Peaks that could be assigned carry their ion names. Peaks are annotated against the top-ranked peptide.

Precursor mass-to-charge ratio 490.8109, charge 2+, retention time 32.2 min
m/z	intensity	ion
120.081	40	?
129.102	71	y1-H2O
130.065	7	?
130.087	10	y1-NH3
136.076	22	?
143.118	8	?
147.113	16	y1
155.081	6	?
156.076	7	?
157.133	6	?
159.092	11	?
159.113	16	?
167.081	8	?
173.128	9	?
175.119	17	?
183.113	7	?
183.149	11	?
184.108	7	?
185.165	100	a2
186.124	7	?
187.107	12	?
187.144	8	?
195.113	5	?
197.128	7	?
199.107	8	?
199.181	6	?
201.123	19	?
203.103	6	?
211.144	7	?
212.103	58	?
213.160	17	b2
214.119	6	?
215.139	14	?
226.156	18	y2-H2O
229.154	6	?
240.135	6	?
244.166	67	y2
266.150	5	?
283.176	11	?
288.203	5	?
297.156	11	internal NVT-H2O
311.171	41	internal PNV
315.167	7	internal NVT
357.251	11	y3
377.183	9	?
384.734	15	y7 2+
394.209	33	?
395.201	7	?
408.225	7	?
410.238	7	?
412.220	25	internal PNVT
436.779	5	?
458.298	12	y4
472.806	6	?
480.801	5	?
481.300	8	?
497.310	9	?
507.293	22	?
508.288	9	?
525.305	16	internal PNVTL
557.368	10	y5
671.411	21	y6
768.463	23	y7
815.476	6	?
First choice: VIPNVTLPK, 0.99
Molecular formula: C46H81N11O12; Bonds covered: 7 of 8; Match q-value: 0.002; Precursor neutral mass: 979.607 Da

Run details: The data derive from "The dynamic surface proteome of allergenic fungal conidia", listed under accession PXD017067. Sample details: organism: Alternaria alternata; material: resting conidia. The peptides result from digestion with trypsin. The measurements were made on Q Exactive.